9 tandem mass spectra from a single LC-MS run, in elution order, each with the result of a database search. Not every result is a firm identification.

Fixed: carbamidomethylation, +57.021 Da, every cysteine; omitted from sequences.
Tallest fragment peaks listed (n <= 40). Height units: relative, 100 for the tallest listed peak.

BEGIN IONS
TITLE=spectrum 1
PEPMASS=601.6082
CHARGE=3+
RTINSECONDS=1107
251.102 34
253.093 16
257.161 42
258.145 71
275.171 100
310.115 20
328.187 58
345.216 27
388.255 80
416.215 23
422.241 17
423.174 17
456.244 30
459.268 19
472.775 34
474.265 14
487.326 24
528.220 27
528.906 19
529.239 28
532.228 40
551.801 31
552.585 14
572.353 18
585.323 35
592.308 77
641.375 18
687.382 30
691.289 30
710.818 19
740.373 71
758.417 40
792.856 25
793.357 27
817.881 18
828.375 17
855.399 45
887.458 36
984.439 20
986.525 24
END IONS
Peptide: FAGHDYKEN[+0.9840]GFNFQK
Confidence: very strong
Next best: none found
Theoretical neutral mass: 1801.8060 Da; Share of listed intensity explained: 46%; From protein: Uncharacterized protein (MXAN_7134, Q1CWH6); Residues: 41-55; Stretches of unproven order: G3-D5, G10-N12, Q14-K15
Fragment ions:
* 257.161 = y2-H2O
* 258.145 = y2-NH3
* 275.171 = y2
* 310.115 = int GHD
* 422.241 = y3
* 528.220 = b5
* 528.906 = y13³⁺
* 529.239 = y13³⁺+i
* 532.228 = b9²⁺
* 552.585 = y14³⁺
* 691.289 = b6
* 740.373 = y6
* 792.856 = y13²⁺
* 793.357 = y13²⁺+i
* 828.375 = y14²⁺
* 855.399 = y7
* 984.439 = y8

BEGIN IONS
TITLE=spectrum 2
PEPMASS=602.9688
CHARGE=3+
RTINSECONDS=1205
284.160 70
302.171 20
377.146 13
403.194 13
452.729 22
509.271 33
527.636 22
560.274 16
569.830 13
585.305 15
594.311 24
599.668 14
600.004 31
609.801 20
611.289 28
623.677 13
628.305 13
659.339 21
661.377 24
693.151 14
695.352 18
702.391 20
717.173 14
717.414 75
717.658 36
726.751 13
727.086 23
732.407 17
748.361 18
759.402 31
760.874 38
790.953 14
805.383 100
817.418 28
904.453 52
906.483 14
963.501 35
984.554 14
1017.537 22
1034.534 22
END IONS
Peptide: DFNIVVEN[+0.9840]DKTQEVR
Confidence: very weak
Next best: DFNIVVENDKTQ[+0.9840]EVR, very weak
The peaks do not settle the modification site.
Fragment ions (top candidate):
* 377.146 = b3
* 560.274 = y9²⁺
* 609.801 = y10²⁺
* 659.339 = y11²⁺
* 817.418 = b7

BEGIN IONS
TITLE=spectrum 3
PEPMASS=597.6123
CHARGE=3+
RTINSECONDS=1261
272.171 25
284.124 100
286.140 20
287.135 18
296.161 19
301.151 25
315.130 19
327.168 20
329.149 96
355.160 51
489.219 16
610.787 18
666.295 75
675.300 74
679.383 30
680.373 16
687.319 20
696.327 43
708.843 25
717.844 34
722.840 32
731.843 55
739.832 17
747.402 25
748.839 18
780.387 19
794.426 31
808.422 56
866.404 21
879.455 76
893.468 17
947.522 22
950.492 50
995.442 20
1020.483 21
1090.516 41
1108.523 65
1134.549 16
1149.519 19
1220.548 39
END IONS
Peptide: EIAEGKHDDIPEGAFY
Confidence: strong
Next best: none found
Theoretical neutral mass: 1789.8159 Da; Share of listed intensity explained: 45%; From protein: ATP synthase subunit beta (atpD, Q1CX36); Residues: 448-463; Termini: one end was not made by the enzyme; Stretches of unproven order: E1-D9, P11-G13, F15-Y16
Fragment ions:
* 284.124 = int PEG
* 296.161 = b3-H2O
* 329.149 = y2
* 355.160 = int PEGA
* 489.219 = b9-H2O²⁺
* 666.295 = y12-NH3²⁺
* 687.319 = b13-H2O²⁺
* 696.327 = b13²⁺
* 722.840 = b14-H2O²⁺
* 731.843 = b14²⁺
* 995.442 = b9
* 1090.516 = b10-H2O
* 1108.523 = b10

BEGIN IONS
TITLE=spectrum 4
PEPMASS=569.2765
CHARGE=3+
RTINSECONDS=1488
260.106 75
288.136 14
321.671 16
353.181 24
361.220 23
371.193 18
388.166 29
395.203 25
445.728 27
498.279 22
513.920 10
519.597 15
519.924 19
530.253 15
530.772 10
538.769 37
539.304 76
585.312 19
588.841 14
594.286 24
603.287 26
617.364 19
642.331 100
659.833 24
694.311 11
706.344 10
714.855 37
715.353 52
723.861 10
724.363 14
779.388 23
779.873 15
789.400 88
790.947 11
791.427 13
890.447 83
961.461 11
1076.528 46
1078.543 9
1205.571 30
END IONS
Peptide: MQQLEWTFGSHSVR
Confidence: very strong
Next best: none found
Theoretical neutral mass: 1704.8042 Da; Share of listed intensity explained: 77%; From protein: STAS/SEC14 domain-containing protein (HNV28_30785, A0A7Y4INQ7); Residues: 14-27; Termini: one end was not made by the enzyme; Stretches of unproven order: M1-Q2, S12-R14
Fragment ions:
* 260.106 = b2
* 288.136 = int WT
* 321.671 = y6²⁺
* 353.181 = int QLE-H2O
* 361.220 = y3
* 371.193 = int QLE
* 388.166 = b3
* 395.203 = y7²⁺
* 445.728 = y8²⁺
* 498.279 = y4
* 530.253 = y9-NH3²⁺
* 538.769 = y9²⁺
* 585.312 = y5
* 594.286 = y10-H2O²⁺
* 603.287 = y10²⁺
* 642.331 = y6
* 659.833 = y11²⁺
* 714.855 = y12-H2O²⁺
* 715.353 = y12-NH3²⁺
* 723.861 = y12²⁺
* 724.363 = y12²⁺+i
* 789.400 = y7
* 890.447 = y8
* 1076.528 = y9
* 1205.571 = y10

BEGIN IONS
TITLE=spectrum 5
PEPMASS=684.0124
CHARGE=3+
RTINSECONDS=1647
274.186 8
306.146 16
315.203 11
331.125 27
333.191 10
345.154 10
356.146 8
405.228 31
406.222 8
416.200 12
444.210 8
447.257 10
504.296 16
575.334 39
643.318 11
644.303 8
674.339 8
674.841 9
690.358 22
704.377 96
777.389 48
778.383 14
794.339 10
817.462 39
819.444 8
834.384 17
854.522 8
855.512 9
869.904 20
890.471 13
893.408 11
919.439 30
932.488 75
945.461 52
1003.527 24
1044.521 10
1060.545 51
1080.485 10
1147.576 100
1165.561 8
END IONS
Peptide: VIVAGAEN[+0.9840]NHVPALMGWDR
Confidence: weak
Next best: VIVAGAENN[+0.9840]HVPALMGWDR, weak
The peaks do not settle the modification site.
Fragment ions (top candidate):
* 834.384 = y15²⁺
* 869.904 = y16²⁺
* 919.439 = y17²⁺
* 945.461 = y8
* 1044.521 = y9

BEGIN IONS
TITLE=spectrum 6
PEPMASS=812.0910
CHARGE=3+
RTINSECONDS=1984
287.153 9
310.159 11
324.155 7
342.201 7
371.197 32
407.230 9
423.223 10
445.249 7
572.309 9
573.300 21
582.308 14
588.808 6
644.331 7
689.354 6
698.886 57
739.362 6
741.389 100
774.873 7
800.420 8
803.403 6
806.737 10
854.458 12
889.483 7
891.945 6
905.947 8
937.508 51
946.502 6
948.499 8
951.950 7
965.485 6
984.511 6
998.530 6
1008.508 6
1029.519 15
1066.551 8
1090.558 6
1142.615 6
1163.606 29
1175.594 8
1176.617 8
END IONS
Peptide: LLDVMLDTAGIEPEPVPAPTEAR
Confidence: very strong
Next best: none found
Theoretical neutral mass: 2433.2461 Da; Share of listed intensity explained: 60%; From protein: DUF6484 domain-containing protein (MXAN_2094, Q1DAK1); Residues: 99-121; Termini: one end was not made by the enzyme; Stretches of unproven order: L1-D3, V4-M5, L6-D7, T8-G10, P15-V16, P19-R23
Fragment ions:
* 287.153 = y5²⁺
* 324.155 = int PEP
* 342.201 = b3
* 371.197 = y7²⁺
* 423.223 = int PEPV
* 572.309 = b5
* 573.300 = y5
* 582.308 = y11²⁺
* 644.331 = y6
* 741.389 = y7
* 800.420 = b7
* 937.508 = y9
* 1029.519 = b10
* 1066.551 = y10
* 1142.615 = b11
* 1163.606 = y11

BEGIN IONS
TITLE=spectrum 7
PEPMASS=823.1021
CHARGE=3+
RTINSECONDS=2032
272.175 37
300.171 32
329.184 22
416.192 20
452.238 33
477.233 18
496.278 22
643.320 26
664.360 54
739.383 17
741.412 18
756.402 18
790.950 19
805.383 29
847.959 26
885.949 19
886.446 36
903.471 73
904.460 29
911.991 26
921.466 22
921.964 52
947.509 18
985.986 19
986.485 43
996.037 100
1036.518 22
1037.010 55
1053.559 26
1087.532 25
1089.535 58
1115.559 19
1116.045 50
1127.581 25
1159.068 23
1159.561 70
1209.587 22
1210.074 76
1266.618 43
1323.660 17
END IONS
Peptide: LTFDPAQDVAAPFIAK[+226.0776]GARPR
Confidence: very weak
Next best: none found
Fragment ions:
* 272.175 = y2
* 477.233 = b4
* 847.959 = y14²⁺
* 903.471 = y15-NH3²⁺
* 911.991 = y15²⁺
* 947.509 = y16²⁺
* 996.037 = y17²⁺
* 1053.559 = y18²⁺
* 1209.587 = b12-NH3

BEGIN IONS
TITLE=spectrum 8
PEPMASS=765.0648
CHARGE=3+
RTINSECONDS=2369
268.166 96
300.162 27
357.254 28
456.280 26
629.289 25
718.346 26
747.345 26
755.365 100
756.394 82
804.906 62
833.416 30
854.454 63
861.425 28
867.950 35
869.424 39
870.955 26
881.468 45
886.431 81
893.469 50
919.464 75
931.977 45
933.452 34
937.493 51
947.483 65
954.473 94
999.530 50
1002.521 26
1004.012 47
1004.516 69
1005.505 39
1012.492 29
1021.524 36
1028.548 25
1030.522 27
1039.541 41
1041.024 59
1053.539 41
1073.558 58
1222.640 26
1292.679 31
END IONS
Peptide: LTAVAVEVGCASLQHFSSLFR at M+1
Confidence: very strong
Next best: none found
Theoretical neutral mass: 2291.1732 Da; Share of listed intensity explained: 48%; Stretches of unproven order: L1-T2, G9-C10, A11-L13, F16-R21
Fragment ions:
* 268.166 = b3-H2O
* 456.280 = b5
* 718.346 = y12-NH3²⁺
* 755.365 = y13²⁺
* 756.394 = y6
* 804.906 = y14²⁺
* 833.416 = b16-H2O²⁺
* 869.424 = y15²⁺
* 893.469 = y7
* 954.473 = y17²⁺
* 1004.012 = y18²⁺
* 1004.516 = y18²⁺+i
* 1021.524 = y8
* 1030.522 = y19-H2O²⁺
* 1039.541 = y19²⁺
* 1053.539 = b11-H2O
* 1292.679 = y11

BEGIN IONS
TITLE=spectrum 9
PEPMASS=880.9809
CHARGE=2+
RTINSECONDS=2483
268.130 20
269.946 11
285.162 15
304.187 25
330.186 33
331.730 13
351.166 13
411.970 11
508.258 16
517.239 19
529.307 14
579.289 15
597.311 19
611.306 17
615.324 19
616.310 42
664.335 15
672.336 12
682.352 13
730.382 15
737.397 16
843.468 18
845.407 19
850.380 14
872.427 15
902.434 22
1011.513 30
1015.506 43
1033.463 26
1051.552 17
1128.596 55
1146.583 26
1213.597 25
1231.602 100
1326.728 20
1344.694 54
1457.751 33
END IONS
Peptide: VVMPSTPLDAYGLLITA
Confidence: strong
Next best: none found
Theoretical neutral mass: 1759.9430 Da; Share of listed intensity explained: 40%; Termini: one end was not made by the enzyme; Stretches of unproven order: V1-M3, P4-T6, P7-A10, Y11-G12, I15-A17
Fragment ions:
* 304.187 = y3
* 330.186 = b3
* 597.311 = b6-H2O
* 611.306 = int PSTPLD
* 615.324 = b6
* 1011.513 = b10
* 1213.597 = b12-H2O
* 1231.602 = b12
* 1344.694 = b13
* 1457.751 = b14

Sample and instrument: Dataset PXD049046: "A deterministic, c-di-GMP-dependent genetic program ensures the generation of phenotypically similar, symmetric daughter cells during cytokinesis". Source organism: Myxococcus xanthus. Recorded for this sample: material: cells; treatment: biotin 100 µM and cephalexin 35 µg/ml; time: 4 h; medium: 1% CTT liquid medium; extract: streptavidin enrichment of biotinylated proteins, on-bead tryptic digest. Digest: trypsin. The peptide ions were fragmented by HCD; the mass spectrometer was Orbitrap Exploris 480.